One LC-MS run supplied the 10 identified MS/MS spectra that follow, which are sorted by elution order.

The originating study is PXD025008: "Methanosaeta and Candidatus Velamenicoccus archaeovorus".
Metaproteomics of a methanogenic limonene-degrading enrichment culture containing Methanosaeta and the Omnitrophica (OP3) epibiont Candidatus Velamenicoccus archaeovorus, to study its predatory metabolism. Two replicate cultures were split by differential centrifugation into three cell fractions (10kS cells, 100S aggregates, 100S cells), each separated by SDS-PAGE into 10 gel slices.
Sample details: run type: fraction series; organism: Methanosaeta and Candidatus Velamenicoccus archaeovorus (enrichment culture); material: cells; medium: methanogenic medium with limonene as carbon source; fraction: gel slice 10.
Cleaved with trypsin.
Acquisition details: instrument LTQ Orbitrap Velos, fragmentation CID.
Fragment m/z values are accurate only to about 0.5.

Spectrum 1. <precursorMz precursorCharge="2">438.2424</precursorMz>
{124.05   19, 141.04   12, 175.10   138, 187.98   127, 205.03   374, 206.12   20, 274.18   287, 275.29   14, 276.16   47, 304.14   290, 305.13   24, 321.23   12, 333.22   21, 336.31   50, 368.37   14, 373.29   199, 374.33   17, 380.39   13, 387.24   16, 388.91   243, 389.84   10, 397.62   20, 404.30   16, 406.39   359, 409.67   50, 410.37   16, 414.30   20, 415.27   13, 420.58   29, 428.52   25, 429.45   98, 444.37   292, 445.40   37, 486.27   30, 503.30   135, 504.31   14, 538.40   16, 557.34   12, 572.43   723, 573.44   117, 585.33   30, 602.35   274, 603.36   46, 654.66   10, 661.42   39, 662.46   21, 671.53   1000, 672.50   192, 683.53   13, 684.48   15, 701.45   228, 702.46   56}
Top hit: GM[Oxidation]VQAVVR (prob. 99%)
Formula: C36H66N12O11S
Error: +0.9 ppm
Bonds covered: 6 of 7
Precursor neutral mass: 874.470 Da
Marked peaks: 175.10: y1, 205.03: b2, 274.18: y2, 276.16: a3, 304.14: b3, 336.31: y6²⁺, 373.29: y3, 374.33: y3 isotope, 429.45: prec-H2O²⁺, 444.37: y4, 445.40: y4 isotope, 486.27: b5-NH3, 503.30: b5, 504.31: b5 isotope, 572.43: y5, 573.44: y5 isotope, 585.33: b6-NH3, 602.35: b6, 603.36: b6 isotope, 671.53: y6, 672.50: y6 isotope, 701.45: b7, 702.46: b7 isotope

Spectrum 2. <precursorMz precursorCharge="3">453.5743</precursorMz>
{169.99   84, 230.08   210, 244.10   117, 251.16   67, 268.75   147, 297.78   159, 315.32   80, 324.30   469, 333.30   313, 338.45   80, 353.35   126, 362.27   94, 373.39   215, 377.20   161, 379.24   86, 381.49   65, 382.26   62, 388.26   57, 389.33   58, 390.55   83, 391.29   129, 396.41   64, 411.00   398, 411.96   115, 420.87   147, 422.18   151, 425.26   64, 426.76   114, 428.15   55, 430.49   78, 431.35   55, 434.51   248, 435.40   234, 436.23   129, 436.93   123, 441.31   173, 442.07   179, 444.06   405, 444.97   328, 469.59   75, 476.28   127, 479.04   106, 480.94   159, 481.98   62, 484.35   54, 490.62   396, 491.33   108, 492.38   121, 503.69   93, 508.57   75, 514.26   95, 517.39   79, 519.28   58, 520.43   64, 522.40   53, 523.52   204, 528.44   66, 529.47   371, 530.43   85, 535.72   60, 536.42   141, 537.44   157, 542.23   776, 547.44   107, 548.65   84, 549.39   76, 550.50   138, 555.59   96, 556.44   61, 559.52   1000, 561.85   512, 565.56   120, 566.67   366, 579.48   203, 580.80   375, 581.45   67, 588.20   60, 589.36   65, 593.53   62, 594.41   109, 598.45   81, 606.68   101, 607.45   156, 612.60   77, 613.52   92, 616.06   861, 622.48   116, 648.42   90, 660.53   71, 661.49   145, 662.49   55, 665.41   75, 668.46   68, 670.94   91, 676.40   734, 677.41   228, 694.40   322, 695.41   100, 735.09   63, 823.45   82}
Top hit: GAIHLSDENFKK (prob. 99%)
Formula: C60H95N17O19
Error: +1.5 ppm
Bonds covered: 7 of 11
Precursor neutral mass: 1357.701 Da
Marked peaks: 333.30: y5²⁺, 379.24: b4, 411.00: y10³⁺, 422.18: y3, 434.51: y7²⁺, 490.62: y8²⁺, 492.38: b5, 519.28: y4-NH3, 536.42: y4, 559.52: y9²⁺, 616.06: y10²⁺, 665.41: y5, 694.40: b7, 695.41: b7 isotope, 823.45: b8

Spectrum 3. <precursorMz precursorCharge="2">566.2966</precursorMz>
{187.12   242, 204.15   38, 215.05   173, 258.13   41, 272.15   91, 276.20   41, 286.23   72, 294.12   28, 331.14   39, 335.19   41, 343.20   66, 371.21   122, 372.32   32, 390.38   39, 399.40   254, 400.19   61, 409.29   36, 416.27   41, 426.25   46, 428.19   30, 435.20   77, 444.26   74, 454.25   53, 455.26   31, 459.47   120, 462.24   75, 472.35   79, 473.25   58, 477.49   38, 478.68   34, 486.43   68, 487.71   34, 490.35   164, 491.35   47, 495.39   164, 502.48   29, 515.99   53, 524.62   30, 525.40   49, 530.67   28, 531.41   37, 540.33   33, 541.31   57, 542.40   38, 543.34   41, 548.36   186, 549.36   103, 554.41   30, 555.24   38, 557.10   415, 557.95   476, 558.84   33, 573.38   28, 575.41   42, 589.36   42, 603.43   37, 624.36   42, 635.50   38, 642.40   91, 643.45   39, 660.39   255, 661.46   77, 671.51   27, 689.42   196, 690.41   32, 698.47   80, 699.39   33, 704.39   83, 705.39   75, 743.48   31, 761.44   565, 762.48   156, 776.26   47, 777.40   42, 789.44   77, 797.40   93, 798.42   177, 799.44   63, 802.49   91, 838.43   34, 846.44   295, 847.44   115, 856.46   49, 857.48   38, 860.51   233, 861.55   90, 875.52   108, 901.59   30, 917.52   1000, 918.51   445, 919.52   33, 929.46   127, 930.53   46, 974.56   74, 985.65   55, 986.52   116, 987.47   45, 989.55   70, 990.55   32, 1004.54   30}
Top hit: TLAGEGIDVEK (prob. 99%)
Formula: C48H82N12O19
Error: -2.9 ppm
Bonds covered: 7 of 10
Precursor neutral mass: 1130.579 Da
Marked peaks: 187.12: a2, 215.05: b2, 276.20: y2, 286.23: b3, 343.20: b4, 454.25: b5-H2O, 459.47: y9²⁺, 490.35: y4, 491.35: y4 isotope, 557.10: prec-H2O²⁺, 603.43: y5, 624.36: b7-H2O, 642.40: b7, 660.39: y6, 661.46: y6 isotope, 789.44: y7, 838.43: b9-H2O, 846.44: y8, 847.44: y8 isotope, 856.46: b9, 917.52: y9, 918.51: y9 isotope

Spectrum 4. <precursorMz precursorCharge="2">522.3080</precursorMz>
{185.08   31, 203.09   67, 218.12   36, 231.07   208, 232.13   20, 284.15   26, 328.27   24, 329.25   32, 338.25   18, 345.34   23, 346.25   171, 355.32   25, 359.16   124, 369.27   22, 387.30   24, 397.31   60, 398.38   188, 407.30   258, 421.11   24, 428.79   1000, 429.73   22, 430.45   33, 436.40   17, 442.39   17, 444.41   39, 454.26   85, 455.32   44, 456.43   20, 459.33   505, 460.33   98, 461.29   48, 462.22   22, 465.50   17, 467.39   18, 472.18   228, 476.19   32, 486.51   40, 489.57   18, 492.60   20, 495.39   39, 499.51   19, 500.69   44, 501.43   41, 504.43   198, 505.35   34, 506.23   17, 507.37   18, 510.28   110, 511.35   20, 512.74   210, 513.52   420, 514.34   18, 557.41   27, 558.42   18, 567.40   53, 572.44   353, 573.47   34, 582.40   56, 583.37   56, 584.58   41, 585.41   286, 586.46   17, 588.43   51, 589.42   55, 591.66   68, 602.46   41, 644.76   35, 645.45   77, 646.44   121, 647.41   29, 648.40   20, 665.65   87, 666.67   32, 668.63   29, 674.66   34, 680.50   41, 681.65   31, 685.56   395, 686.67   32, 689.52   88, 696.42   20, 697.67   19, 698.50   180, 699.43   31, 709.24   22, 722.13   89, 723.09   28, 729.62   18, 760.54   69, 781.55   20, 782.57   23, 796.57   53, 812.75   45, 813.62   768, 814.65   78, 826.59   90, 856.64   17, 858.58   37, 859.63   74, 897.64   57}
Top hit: TEQLILQAK (prob. 99%)
Formula: C46H82N12O15
Error: -0.8 ppm
Bonds covered: 7 of 8
Precursor neutral mass: 1042.601 Da
Marked peaks: 203.09: a2, 218.12: y2, 231.07: b2, 328.27: y3-H2O, 329.25: y3-NH3, 346.25: y3, 359.16: b3, 407.30: y7²⁺, 454.26: b4-H2O, 459.33: y4, 460.33: y4 isotope, 472.18: b4 or y8²⁺, 513.52: prec-H2O²⁺, 567.40: b5-H2O, 572.44: y5, 573.47: y5 isotope, 585.41: b5, 586.46: b5 isotope, 680.50: b6-H2O, 685.56: y6, 686.67: y6 isotope, 698.50: b6, 699.43: b6 isotope, 796.57: y7-NH3, 813.62: y7, 814.65: y7 isotope, 826.59: b7, 897.64: b8

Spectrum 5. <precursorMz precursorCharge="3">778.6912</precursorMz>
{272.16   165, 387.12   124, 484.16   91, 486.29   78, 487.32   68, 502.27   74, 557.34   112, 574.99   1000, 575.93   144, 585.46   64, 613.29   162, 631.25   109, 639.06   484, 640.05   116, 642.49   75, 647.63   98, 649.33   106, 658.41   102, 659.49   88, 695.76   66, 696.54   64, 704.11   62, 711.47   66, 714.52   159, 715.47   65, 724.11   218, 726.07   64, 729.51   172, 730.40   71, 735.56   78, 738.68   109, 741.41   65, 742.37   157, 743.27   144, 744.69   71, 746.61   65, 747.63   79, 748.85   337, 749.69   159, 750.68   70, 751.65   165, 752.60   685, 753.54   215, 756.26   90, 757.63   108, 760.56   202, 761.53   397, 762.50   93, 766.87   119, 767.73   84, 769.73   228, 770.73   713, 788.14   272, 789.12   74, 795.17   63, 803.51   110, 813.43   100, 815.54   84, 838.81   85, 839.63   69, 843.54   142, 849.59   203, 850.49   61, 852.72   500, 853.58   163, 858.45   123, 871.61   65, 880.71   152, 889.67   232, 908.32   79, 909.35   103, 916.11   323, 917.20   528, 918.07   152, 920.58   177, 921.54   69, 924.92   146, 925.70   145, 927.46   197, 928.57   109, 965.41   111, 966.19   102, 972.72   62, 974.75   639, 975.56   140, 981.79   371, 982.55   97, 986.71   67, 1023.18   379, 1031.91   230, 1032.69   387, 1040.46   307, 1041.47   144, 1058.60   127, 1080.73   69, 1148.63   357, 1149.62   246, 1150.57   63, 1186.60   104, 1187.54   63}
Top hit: EGGEEEEAGGLKPMAAEM[Oxidation]VEVR (prob. 98%)
Formula: C95H156N26O38S2
Error: +0.1 ppm
Bonds covered: 13 of 21
Precursor neutral mass: 2333.052 Da
Marked peaks: 574.99: y10²⁺, 613.29: b6-H2O, 631.25: b6, 639.06: y11²⁺, 642.49: b13²⁺, 649.33: y5, 695.76: y12²⁺, 724.11: y13²⁺, 742.37: b7-H2O, 752.60: y14²⁺, 760.56: b7 or y6-H2O, 788.14: y15²⁺, 813.43: b8-H2O, 843.54: b17²⁺ or y16-H2O²⁺, 849.59: y7, 850.49: y7 isotope, 852.72: y16²⁺, 917.20: y17²⁺ or b18²⁺, 920.58: y8, 921.54: y8 isotope, 927.46: b10-H2O, 928.57: b10-H2O isotope, 981.79: y18²⁺, 1058.60: b11, 1080.73: b21²⁺, 1148.63: y10, 1149.62: y10 isotope, 1186.60: b12, 1187.54: b12 isotope

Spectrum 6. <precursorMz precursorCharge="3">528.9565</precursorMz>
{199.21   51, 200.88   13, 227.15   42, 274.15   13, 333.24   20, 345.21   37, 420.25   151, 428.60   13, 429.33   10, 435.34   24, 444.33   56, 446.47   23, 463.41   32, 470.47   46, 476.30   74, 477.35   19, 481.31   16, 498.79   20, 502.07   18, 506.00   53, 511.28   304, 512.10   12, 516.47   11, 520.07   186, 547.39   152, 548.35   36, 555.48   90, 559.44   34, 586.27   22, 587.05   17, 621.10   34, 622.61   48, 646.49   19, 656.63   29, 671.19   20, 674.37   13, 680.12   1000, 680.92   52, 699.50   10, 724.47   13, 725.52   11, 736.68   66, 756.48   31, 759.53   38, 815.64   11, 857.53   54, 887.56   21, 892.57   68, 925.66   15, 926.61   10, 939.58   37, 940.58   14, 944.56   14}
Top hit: IIDARPSDAVAMAVR (prob. 99%)
Formula: C67H117N21O21S
Error: +1.5 ppm
Bonds covered: 7 of 14
Precursor neutral mass: 1583.848 Da
Marked peaks: 199.21: a2, 227.15: b2, 345.21: y3, 470.47: b9²⁺, 476.30: y4, 477.35: y4 isotope, 520.07: b10²⁺, 547.39: y5, 548.35: y5 isotope, 555.48: b11²⁺, 621.10: b12²⁺, 622.61: y12²⁺, 656.63: b13²⁺, 680.12: y13²⁺, 939.58: b9, 940.58: b9 isotope

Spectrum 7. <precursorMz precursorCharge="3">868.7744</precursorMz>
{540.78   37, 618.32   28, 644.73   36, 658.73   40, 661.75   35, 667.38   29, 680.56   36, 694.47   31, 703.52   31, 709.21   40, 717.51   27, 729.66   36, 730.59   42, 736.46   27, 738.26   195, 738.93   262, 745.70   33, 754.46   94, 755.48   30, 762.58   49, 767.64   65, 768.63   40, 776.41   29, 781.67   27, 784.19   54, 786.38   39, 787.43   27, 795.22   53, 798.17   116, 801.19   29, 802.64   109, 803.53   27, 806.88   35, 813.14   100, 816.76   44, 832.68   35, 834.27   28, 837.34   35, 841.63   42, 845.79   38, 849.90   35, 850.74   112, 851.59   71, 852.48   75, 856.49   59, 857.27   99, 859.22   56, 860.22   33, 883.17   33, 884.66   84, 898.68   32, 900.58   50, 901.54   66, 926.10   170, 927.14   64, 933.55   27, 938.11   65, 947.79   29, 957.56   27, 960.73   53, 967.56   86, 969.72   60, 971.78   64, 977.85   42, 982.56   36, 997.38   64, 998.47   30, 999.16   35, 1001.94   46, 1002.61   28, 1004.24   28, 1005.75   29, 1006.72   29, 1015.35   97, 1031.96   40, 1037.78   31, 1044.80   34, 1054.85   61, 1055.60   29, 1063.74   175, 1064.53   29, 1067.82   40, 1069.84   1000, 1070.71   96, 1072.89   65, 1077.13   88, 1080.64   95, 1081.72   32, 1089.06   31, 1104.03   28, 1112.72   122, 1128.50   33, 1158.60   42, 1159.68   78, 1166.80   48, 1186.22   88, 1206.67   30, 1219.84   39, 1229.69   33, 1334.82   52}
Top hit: VLASGNLEHNVTVAALNFSSQAM[Oxidation]SK (prob. 99%)
Formula: C111H182N32O38S
Error: +0.0 ppm
Bonds covered: 10 of 24
Precursor neutral mass: 2603.301 Da
Marked peaks: 667.38: y6, 738.93: b15²⁺, 754.46: y7, 755.48: y7 isotope, 798.17: y23³⁺, 901.54: y8, 926.10: b18²⁺, 1015.35: y9, 1077.13: b21²⁺, 1112.72: b22²⁺, 1186.22: b23²⁺, 1334.82: b13

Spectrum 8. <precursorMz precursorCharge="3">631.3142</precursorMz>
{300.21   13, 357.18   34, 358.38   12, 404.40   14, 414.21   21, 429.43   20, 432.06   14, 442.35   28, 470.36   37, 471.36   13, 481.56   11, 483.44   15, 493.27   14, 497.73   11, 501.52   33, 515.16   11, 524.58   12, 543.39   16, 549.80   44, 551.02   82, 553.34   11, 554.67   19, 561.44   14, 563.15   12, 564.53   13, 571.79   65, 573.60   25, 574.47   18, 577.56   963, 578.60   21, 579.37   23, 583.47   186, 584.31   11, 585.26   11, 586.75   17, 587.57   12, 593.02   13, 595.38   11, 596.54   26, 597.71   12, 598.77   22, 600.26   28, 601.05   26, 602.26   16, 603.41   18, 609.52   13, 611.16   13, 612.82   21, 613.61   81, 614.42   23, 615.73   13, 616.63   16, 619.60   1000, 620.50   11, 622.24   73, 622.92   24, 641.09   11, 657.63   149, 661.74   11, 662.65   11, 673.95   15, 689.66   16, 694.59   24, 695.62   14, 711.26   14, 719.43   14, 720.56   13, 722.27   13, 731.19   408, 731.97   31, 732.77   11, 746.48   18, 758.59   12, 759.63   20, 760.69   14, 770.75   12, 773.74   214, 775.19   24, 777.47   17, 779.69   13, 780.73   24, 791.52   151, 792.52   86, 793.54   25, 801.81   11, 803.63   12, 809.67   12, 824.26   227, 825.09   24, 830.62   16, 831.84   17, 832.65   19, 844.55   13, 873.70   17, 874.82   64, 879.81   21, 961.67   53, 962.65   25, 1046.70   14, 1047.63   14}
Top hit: GSTWFNVDQYPHISLK (prob. 99%)
Formula: C88H126N22O25
Error: -3.0 ppm
Bonds covered: 8 of 15
Precursor neutral mass: 1890.921 Da
Marked peaks: 414.21: b4-H2O, 429.43: y7²⁺, 442.35: y4-H2O, 551.02: y9²⁺, 577.56: y14-H2O³⁺, 583.47: y14³⁺, 657.63: y11²⁺, 694.59: y6, 695.62: y6 isotope, 731.19: y12²⁺, 773.74: b13²⁺, 824.26: y13²⁺

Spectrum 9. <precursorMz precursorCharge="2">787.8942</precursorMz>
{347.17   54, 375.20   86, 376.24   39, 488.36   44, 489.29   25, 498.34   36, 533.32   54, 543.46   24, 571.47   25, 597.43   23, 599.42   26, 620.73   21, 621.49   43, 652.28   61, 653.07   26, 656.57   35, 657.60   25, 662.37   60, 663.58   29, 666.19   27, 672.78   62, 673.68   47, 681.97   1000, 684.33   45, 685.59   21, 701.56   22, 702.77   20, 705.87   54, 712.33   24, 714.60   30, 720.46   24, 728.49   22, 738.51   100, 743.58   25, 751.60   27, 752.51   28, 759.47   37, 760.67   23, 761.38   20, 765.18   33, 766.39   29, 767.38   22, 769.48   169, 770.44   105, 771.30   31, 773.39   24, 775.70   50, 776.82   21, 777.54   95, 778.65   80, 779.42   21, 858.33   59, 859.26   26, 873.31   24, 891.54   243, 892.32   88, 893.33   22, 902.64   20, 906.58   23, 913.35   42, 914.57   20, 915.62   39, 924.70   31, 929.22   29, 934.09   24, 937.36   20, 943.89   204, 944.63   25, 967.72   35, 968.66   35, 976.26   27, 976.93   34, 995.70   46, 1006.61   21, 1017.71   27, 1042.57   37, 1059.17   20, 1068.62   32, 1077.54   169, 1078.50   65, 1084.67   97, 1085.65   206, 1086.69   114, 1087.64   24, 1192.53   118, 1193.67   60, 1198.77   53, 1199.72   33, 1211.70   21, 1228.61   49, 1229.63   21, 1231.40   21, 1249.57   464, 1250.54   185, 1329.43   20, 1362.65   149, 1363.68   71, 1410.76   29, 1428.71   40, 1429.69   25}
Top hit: VLIGDWNDEWTVK (prob. 99%)
Formula: C73H107N17O22
Error: -2.4 ppm
Bonds covered: 11 of 12
Precursor neutral mass: 1573.774 Da
Marked peaks: 347.17: y3, 498.34: b5, 533.32: y4, 662.37: y5, 681.97: y11²⁺, 684.33: b6, 738.51: y12²⁺, 759.47: y6-H2O, 777.54: y6, 891.54: y7, 1042.57: b9, 1077.54: y8, 1078.50: y8 isotope, 1192.53: y9, 1193.67: y9 isotope, 1228.61: b10, 1229.63: b10 isotope, 1249.57: y10, 1250.54: y10 isotope, 1362.65: y11, 1363.68: y11 isotope, 1410.76: b12-H2O, 1428.71: b12, 1429.69: b12 isotope

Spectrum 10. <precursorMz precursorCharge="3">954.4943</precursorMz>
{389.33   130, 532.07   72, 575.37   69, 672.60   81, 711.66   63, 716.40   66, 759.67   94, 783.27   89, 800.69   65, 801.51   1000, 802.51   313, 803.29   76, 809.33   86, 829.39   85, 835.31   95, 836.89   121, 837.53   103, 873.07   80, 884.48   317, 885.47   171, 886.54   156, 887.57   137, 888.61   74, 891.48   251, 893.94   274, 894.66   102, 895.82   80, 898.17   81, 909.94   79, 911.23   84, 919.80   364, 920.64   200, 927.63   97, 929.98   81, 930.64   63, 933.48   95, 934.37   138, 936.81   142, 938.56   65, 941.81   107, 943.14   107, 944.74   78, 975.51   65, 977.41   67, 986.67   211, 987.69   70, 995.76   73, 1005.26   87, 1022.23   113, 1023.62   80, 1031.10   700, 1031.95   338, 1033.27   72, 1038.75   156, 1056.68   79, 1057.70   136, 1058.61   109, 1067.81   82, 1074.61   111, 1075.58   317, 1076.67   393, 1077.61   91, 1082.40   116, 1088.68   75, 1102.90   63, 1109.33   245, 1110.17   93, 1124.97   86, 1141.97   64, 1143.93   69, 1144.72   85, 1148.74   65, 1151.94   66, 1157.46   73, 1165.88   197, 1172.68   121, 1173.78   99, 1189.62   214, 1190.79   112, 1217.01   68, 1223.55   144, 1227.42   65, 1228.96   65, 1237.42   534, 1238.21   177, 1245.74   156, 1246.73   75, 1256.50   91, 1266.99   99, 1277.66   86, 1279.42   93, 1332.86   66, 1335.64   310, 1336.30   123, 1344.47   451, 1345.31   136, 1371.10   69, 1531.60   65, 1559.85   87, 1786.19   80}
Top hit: ISESDPVYAIGIVSQLLQM[Oxidation]PEWTLR (prob. 99%)
Formula: C129H205N31O40S
Error: -2.4 ppm
Bonds covered: 15 of 24
Precursor neutral mass: 2860.461 Da
Marked peaks: 389.33: y3, 575.37: y4, 759.67: y12²⁺, 801.51: y6, 802.51: y6 isotope, 809.33: y13²⁺, 836.89: b16²⁺, 884.48: b17-H2O²⁺, 891.48: b8, 893.94: y15²⁺ or b17²⁺, 1022.23: b19-H2O²⁺, 1031.10: b19²⁺, 1067.81: y18²⁺, 1075.58: b10, 1076.67: y8, 1077.61: y8 isotope, 1165.88: y20²⁺, 1172.68: y9-NH3, 1173.78: y9-NH3 isotope, 1189.62: y9, 1190.79: y9 isotope, 1223.55: y21²⁺, 1237.42: b22²⁺, 1245.74: b12, 1246.73: b12 isotope, 1266.99: y22²⁺, 1344.47: b24²⁺, 1559.85: b15